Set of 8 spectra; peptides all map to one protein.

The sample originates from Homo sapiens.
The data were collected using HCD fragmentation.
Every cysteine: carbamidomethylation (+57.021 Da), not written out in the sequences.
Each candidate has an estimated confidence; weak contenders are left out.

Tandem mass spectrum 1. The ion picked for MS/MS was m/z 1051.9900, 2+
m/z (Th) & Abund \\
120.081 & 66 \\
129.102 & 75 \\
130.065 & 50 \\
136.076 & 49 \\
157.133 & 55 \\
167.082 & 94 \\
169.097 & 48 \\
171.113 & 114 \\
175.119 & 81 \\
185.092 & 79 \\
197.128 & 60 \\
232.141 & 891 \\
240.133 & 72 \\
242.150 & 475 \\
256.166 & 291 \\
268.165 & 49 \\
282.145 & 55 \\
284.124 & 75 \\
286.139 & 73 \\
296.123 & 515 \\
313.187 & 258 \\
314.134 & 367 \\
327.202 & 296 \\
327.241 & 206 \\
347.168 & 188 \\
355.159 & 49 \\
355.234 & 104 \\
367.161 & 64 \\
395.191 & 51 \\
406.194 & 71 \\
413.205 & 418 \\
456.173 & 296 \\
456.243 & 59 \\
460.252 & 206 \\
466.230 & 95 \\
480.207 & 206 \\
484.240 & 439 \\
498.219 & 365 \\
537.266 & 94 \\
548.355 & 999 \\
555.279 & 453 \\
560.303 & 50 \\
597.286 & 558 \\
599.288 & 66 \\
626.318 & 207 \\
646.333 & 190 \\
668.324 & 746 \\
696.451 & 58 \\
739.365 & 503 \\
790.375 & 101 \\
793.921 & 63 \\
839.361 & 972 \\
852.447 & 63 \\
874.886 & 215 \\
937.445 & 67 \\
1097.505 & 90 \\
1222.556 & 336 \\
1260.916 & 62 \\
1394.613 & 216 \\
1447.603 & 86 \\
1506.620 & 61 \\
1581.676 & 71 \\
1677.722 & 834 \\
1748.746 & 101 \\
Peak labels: 175.119 (y1 +R) | 232.141 (y2 +G) | 347.168 (y3 +D) | 460.252 (y4 +L) | 646.333 (y5 +W) | 790.375 (y7 +GS) | 937.445 (y8 +F) | 1222.556 (y13) | 1394.613 (y15 +GD) | 1677.722 (y18 +PGE) | 839.361 (y18^2) | 1748.746 (y19 +A) | 874.886 (y19^2) | 171.113 (b2 +VA) | 242.150 (b3 +A) | 355.234 (b4 +I) | 1506.620 (y16-17) | 327.241 (a4) | 256.166 (int(AAI)) | 284.124 (int(PGE)) | 286.139 (int(LDG)) | 327.202 (int(AAIA)) | 355.159 (int(APGE)) | 456.173 (int(PGEGD)) | 120.081 (imm(F))
What it could be:
#1 VAAIAPGEGDGGGGGFGSWLDGR, probability 0.90

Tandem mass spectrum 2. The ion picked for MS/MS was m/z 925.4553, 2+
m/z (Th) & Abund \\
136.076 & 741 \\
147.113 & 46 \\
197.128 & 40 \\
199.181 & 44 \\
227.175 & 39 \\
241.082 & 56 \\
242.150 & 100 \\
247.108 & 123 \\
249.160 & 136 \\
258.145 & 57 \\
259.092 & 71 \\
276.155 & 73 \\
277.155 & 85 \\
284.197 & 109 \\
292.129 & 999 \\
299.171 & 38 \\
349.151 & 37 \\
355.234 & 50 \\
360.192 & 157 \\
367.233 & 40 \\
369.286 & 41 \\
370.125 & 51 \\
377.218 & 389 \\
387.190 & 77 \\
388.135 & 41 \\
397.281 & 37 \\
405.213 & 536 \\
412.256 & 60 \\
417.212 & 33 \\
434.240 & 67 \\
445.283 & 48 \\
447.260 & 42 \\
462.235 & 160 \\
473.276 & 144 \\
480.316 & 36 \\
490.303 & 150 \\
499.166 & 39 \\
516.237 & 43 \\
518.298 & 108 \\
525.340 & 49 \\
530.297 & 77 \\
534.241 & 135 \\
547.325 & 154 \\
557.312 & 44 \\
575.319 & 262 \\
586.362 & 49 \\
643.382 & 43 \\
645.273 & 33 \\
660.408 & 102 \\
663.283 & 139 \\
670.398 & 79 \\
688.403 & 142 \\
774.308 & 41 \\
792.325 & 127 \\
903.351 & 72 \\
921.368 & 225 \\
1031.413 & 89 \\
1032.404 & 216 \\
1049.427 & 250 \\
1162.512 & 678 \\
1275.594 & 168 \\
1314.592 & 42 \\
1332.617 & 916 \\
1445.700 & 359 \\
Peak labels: 147.113 (y1 +K) | 276.155 (y2 +E) | 534.241 (y4 +EE) | 663.283 (y5 +E) | 792.325 (y6 +E) | 921.368 (y7 +E) | 1049.427 (y8 +Q) | 1162.512 (y9 +L) | 1275.594 (y10 +I) | 1332.617 (y11 +G) | 292.129 (b3 +GAY) | 405.213 (b4 +I) | 518.298 (b5 +L) | 575.319 (b6 +G) | 688.403 (b7 +I) | 258.145 (y2-18) | 387.190 (y3-18) | 645.273 (y5-18) | 774.308 (y6-18) | 903.351 (y7-18) | 1031.413 (y8-18) | 1032.404 (y8-17) | 557.312 (b6-18) | 670.398 (b7-18) | 377.218 (a4) | 490.303 (a5) | 547.325 (a6) | 660.408 (a7) | 199.181 (int(IL-28)) | 227.175 (int(IL)) | 241.082 (int(EE-18)) | 242.150 (int(LQ)) | 249.160 (int(YI-28)) | 259.092 (int(EE)) | 277.155 (int(YI)) | 284.197 (int(ILG)) | 355.234 (int(ILQ)) | 370.125 (int(EEE-18)) | 388.135 (int(EEE)) | 397.281 (int(ILGI)) | 412.256 (int(GILQ)) | 447.260 (int(YILG)) | 136.076 (imm(Y))
What it could be:
#1 GAYILGILQEEEEEEK, probability 0.99

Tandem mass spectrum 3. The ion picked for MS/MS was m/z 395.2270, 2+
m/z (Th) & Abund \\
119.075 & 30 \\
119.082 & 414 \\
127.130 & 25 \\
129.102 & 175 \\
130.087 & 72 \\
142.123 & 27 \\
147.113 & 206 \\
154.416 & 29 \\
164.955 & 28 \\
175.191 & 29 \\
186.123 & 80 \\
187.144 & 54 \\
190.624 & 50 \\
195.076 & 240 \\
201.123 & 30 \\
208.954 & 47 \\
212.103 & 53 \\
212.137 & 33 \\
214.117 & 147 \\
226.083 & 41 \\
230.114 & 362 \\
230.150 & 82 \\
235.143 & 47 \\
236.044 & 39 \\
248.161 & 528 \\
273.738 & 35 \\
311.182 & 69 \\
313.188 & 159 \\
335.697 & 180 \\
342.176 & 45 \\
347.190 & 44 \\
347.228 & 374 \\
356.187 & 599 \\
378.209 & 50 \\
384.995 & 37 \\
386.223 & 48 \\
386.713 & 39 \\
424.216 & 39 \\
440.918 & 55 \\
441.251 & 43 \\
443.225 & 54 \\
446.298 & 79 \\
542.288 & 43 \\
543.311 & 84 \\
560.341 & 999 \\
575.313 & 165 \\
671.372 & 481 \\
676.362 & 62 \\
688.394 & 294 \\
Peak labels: 147.113 (y1 +K) | 248.161 (y2 +T) | 347.228 (y3 +V) | 446.298 (y4 +V) | 560.341 (y5 +N) | 688.394 (y6 +Q) | 230.114 (b2 +TQ) | 443.225 (b4 +NV) | 542.288 (b5 +V) | 129.102 (y1-18) | 130.087 (y1-17) | 230.150 (y2-18) | 543.311 (y5-17) | 671.372 (y6-17) | 335.697 (y6-18^2) | 212.103 (b2-18) | 386.223 (precursor-18^2) | 386.713 (precursor-17^2) | 186.123 (int(NV-28)) | 201.123 (int(VT)) | 214.117 (int(NV)) | 313.188 (int(NVV)) | 342.176 (int(QNV))
What it could be:
#1 TQNVVTK, probability 0.99

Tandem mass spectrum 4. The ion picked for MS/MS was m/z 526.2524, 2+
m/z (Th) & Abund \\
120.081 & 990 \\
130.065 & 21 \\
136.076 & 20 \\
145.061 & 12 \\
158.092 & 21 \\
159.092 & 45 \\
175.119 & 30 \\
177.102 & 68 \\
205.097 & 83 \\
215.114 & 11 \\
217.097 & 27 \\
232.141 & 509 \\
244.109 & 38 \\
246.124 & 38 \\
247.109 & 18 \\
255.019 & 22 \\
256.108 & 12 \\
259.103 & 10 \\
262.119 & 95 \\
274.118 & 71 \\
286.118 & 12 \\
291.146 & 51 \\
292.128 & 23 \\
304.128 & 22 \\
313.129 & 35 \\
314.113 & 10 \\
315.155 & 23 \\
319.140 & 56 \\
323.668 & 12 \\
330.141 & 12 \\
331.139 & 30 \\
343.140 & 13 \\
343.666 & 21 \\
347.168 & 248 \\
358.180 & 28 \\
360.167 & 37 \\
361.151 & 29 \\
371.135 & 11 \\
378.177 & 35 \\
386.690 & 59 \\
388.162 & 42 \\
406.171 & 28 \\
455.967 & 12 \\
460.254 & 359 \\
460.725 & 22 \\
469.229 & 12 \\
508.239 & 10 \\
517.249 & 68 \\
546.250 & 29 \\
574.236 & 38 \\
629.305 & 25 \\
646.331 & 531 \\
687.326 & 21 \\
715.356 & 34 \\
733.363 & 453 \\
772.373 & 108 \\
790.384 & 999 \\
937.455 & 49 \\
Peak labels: 175.119 (y1 +R) | 232.141 (y2 +G) | 347.168 (y3 +D) | 460.254 (y4 +L) | 646.331 (y5 +W) | 323.668 (y5^2) | 733.363 (y6 +S) | 790.384 (y7 +G) | 937.455 (y8 +F) | 469.229 (y8^2) | 262.119 (b3 +GGF) | 319.140 (b4 +G) | 406.171 (b5 +S) | 158.092 (y1-17) | 215.114 (y2-17) | 330.141 (y3-17) | 629.305 (y5-17) | 315.155 (y5-17^2) | 715.356 (y6-18) | 358.180 (y6-18^2) | 772.373 (y7-18) | 386.690 (y7-18^2) | 244.109 (b3-18) | 388.162 (b5-18) | 574.236 (b6-18) | 687.326 (b7-18) | 291.146 (a4) | 378.177 (a5) | 517.249 (precursor-18^2) | 145.061 (int(GS)) | 177.102 (int(GF-28)) | 205.097 (int(GF)) | 246.124 (int(SW-28)) | 256.108 (int(SW-18)) | 274.118 (int(SW)) | 292.128 (int(FGS)) | 313.129 (int(GSW-18)) | 331.139 (int(GSW)) | 120.081 (imm(F)) | 159.092 (imm(W))
What it could be:
#1 GGFGSWLDGR, probability 0.99

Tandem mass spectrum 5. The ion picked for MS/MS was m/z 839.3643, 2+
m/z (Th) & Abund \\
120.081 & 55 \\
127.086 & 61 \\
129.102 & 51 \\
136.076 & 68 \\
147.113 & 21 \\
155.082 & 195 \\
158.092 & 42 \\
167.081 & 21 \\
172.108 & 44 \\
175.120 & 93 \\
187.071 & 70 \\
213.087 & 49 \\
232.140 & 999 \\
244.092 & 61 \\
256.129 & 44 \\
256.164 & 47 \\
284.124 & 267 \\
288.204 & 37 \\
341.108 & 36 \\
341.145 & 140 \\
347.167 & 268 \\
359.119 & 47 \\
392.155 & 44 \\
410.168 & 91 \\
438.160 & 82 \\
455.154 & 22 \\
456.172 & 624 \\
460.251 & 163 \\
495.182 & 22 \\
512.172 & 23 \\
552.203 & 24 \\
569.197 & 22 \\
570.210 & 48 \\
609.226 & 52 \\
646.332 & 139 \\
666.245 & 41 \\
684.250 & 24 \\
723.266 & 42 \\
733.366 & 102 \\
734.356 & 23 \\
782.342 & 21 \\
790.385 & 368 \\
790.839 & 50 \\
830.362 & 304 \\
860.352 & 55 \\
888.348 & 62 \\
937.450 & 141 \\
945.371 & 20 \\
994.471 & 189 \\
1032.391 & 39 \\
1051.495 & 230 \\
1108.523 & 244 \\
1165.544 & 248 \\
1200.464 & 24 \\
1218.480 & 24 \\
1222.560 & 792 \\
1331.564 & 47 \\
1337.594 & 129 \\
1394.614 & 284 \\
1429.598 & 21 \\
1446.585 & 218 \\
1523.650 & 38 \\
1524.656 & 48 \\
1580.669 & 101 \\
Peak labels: 175.120 (y1 +R) | 232.140 (y2 +G) | 347.167 (y3 +D) | 460.251 (y4 +L) | 646.332 (y5 +W) | 733.366 (y6 +S) | 790.385 (y7 +G) | 937.450 (y8 +F) | 994.471 (y9 +G) | 1051.495 (y10 +G) | 1108.523 (y11 +G) | 1165.544 (y12 +G) | 1222.560 (y13 +G) | 1337.594 (y14 +D) | 1394.614 (y15 +G) | 1523.650 (y16 +E) | 1580.669 (y17 +G) | 790.839 (y17^2) | 155.082 (b2 +PG) | 284.124 (b3 +E) | 341.145 (b4 +G) | 456.172 (b5 +D) | 570.210 (b7 +GG) | 888.348 (b11) | 945.371 (b12 +G) | 1218.480 (b14 +SW) | 1331.564 (b15 +L) | 1446.585 (b16 +D) | 158.092 (y1-17) | 438.160 (b5-18) | 495.182 (b6-18) | 552.203 (b7-18) | 609.226 (b8-18) | 666.245 (b9-18) | 723.266 (b10-18) | 1200.464 (b14-18) | 127.086 (a2) | 256.129 (a3) | 860.352 (a11) | 830.362 (precursor-18^2) | 187.071 (int(GE)) | 244.092 (int(GEG)) | 359.119 (int(GEGD)) | 120.081 (imm(F)) | 1524.656 (y16 iso1)
What it could be:
#1 PGEGDGGGGGFGSWLDGR, probability 0.99

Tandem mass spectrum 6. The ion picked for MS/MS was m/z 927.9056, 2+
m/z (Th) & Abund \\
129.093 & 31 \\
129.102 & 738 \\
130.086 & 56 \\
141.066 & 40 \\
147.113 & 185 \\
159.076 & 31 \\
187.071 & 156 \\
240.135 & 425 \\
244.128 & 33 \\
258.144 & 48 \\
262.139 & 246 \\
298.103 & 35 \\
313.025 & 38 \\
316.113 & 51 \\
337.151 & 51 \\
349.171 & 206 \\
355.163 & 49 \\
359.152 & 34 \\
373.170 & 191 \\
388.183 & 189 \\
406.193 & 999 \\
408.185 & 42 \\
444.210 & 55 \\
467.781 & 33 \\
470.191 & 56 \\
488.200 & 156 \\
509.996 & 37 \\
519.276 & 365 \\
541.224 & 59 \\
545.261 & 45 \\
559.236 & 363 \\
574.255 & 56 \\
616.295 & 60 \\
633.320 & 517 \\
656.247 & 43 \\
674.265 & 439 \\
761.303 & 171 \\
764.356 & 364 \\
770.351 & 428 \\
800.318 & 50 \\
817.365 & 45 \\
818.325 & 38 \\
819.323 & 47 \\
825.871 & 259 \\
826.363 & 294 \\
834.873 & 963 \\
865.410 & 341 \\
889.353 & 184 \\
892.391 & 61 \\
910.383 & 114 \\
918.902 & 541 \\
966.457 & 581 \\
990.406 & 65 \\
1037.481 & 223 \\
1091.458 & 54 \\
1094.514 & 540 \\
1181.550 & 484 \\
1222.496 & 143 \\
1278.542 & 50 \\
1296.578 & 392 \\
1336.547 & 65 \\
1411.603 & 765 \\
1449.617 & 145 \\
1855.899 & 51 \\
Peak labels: 147.113 (y1 +K) | 262.139 (y2 +D) | 349.171 (y3 +S) | 406.193 (y4 +G) | 519.276 (y5 +I) | 633.320 (y6 +N) | 764.356 (y7 +M) | 865.410 (y8 +T) | 966.457 (y9 +T) | 1037.481 (y10 +A) | 1094.514 (y11 +G) | 1181.550 (y12 +S) | 1296.578 (y13 +D) | 1411.603 (y14 +D) | 770.351 (y15^2 +K) | 834.873 (y16^2 +E) | 892.391 (y17^2 +D) | 187.071 (b2 +AD) | 316.113 (b3 +E) | 444.210 (b4 +K) | 559.236 (b5 +D) | 674.265 (b6 +D) | 761.303 (b7 +S) | 818.325 (b8 +G) | 889.353 (b9 +A) | 990.406 (b10 +T) | 1091.458 (b11 +T) | 1222.496 (b12 +M) | 1336.547 (b13 +N) | 1449.617 (b14 +I) | 129.102 (y1-18) | 130.086 (y1-17) | 244.128 (y2-18) | 388.183 (y4-18) | 616.295 (y6-17) | 825.871 (y16-18^2) | 826.363 (y16-17^2) | 298.103 (b3-18) | 541.224 (b5-18) | 656.247 (b6-18) | 800.318 (b8-18) | 159.076 (a2) | 918.902 (precursor-18^2) | 240.135 (int(EK-18)) | 258.144 (int(EK)) | 355.163 (int(DEK-18)) | 373.170 (int(DEK)) | 488.200 (int(DEKD))
What it could be:
#1 ADEKDDSGATTMNIGSDK, probability 0.99

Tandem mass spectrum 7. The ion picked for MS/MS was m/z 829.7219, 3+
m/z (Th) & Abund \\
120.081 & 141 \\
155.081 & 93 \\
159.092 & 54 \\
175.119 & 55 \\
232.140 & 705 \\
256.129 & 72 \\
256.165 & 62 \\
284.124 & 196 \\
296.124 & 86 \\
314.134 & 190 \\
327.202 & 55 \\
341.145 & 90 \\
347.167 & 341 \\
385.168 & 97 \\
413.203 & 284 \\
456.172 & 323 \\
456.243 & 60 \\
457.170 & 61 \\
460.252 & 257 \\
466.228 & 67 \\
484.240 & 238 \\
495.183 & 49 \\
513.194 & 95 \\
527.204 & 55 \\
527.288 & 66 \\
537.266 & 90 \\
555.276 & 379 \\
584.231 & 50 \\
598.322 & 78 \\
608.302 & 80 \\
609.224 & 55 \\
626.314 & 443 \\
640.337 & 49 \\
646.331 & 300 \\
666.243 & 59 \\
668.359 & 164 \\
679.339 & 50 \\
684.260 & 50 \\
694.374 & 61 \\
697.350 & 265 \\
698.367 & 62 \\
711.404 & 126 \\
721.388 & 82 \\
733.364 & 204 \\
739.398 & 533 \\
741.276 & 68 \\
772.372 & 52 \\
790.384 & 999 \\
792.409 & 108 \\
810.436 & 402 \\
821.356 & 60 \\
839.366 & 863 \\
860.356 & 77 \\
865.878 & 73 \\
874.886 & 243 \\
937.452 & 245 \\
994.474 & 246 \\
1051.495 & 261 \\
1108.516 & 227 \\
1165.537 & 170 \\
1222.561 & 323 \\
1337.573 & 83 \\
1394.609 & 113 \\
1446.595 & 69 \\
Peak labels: 175.119 (y1 +R) | 232.140 (y2 +G) | 347.167 (y3 +D) | 460.252 (y4 +L) | 646.331 (y5 +W) | 733.364 (y6 +S) | 790.384 (y7 +G) | 937.452 (y8 +F) | 994.474 (y9 +G) | 1051.495 (y10 +G) | 1108.516 (y11 +G) | 1165.537 (y12 +G) | 1222.561 (y13 +G) | 1394.609 (y15 +GD) | 839.366 (y18^2 +PGE) | 874.886 (y19^2 +A) | 256.129 (b3 +APS) | 385.168 (b4 +E) | 484.240 (b5 +V) | 555.276 (b6 +A) | 626.314 (b7 +A) | 739.398 (b8 +I) | 810.436 (b9 +A) | 772.372 (y7-18) | 865.878 (y19-18^2) | 466.228 (b5-18) | 537.266 (b6-18) | 608.302 (b7-18) | 721.388 (b8-18) | 456.243 (a5) | 598.322 (a7) | 711.404 (a8) | 155.081 (int(PG)) | 256.165 (int(AAI)) | 284.124 (int(PGE)) | 296.124 (int(PSE-18)) | 314.134 (int(PSE)) | 327.202 (int(AAIA)) | 341.145 (int(PGEG)) | 413.203 (int(PSEV)) | 456.172 (int(PGEGD)) | 513.194 (int(PGEGDG)) | 120.081 (imm(F)) | 159.092 (imm(W))
What it could be:
#1 APSEVAAIAPGEGDGGGGGFGSWLDGR, probability 0.99

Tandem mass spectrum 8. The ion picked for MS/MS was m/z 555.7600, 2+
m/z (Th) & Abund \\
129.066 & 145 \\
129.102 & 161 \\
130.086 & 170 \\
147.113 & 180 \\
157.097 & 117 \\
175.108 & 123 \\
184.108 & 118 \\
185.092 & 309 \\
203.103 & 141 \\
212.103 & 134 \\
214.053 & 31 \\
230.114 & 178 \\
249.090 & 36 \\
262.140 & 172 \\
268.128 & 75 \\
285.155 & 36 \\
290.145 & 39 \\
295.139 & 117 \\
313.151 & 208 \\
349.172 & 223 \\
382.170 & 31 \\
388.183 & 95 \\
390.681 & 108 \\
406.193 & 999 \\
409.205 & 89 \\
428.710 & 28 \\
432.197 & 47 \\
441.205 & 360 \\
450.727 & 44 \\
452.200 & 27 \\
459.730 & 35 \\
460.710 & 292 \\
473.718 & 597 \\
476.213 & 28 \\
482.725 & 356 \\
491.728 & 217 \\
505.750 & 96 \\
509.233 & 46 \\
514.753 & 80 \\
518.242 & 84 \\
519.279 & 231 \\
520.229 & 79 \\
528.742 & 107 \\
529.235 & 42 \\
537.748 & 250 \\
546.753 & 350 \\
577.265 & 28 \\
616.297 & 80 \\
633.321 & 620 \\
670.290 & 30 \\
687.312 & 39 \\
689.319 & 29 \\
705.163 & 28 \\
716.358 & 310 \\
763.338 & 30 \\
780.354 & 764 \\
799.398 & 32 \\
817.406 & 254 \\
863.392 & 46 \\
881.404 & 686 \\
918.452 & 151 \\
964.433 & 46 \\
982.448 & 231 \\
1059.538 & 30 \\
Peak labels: 147.113 (y1 +K) | 262.140 (y2 +D) | 349.172 (y3 +S) | 406.193 (y4 +G) | 519.279 (y5 +I) | 633.321 (y6 +N) | 780.354 (y7 +M(ox)) | 390.681 (y7^2) | 881.404 (y8 +T) | 441.205 (y8^2) | 982.448 (y9 +T) | 491.728 (y9^2) | 129.066 (b2 +GA) | 230.114 (b3 +T) | 129.102 (y1-18) | 130.086 (y1-17) | 388.183 (y4-18) | 616.297 (y6-17) | 716.358 (y7-64) | 382.170 (y7-17^2) | 817.406 (y8-64) | 863.392 (y8-18) | 409.205 (y8-64^2) | 432.197 (y8-18^2) | 918.452 (y9-64) | 964.433 (y9-18) | 459.730 (y9-64^2) | 482.725 (y9-18^2) | 518.242 (y10-18^2) | 212.103 (b3-18) | 313.151 (b4-18) | 687.312 (b7-18) | 546.753 (precursor-18^2) | 175.108 (int(TT-28)) | 185.092 (int(TT-18)) | 203.103 (int(TT)) | 249.090 (int(TM(ox))) | 285.155 (int(NIG))
What it could be:
#1 GATTM(ox)NIGSDK, probability 0.99

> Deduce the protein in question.
Coiled-coil domain-containing protein 43 (CCDC43, Q96MW1).

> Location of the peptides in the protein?
APSEVAAIAPGEGDGGGGGFGSWLDGR (3-29), VAAIAPGEGDGGGGGFGSWLDGR (7-29), PGEGDGGGGGFGSWLDGR (12-29), GGFGSWLDGR (20-29), GAYILGILQEEEEEEK (41-56), TQNVVTK (87-93), ADEKDDSGATTMNIGSDK (145-162), GATTMNIGSDK (152-162).

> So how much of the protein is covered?
68 of 224 residues; coverage 30%.